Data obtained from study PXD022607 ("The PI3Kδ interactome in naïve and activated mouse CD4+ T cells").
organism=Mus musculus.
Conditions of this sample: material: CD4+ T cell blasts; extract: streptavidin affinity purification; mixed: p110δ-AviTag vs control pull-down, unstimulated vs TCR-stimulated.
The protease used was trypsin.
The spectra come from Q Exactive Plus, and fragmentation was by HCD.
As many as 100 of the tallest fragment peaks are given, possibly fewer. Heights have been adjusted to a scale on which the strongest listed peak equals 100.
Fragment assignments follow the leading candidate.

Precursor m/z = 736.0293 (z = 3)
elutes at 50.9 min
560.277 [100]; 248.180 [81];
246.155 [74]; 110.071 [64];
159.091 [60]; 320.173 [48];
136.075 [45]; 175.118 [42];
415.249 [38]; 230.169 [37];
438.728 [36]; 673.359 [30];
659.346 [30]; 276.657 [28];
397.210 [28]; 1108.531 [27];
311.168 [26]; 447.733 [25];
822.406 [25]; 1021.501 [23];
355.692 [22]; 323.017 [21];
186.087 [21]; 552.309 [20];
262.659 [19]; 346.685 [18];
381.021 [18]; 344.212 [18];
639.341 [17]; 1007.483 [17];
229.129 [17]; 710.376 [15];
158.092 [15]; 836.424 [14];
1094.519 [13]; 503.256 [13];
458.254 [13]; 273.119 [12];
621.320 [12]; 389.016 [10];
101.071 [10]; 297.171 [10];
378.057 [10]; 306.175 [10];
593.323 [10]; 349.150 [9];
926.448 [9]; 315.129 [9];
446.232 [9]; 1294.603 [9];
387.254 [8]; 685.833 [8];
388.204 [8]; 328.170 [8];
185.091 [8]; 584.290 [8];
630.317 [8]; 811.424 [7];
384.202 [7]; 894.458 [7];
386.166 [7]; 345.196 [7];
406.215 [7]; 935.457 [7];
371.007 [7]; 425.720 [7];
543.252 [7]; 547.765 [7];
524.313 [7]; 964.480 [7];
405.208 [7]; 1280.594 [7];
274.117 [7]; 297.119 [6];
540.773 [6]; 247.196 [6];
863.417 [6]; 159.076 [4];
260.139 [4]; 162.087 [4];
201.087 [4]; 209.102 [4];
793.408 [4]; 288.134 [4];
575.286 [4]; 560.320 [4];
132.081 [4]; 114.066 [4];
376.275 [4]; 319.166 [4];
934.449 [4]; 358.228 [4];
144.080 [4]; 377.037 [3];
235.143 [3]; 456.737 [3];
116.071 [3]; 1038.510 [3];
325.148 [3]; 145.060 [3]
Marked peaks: none
Peptide candidates: no confident match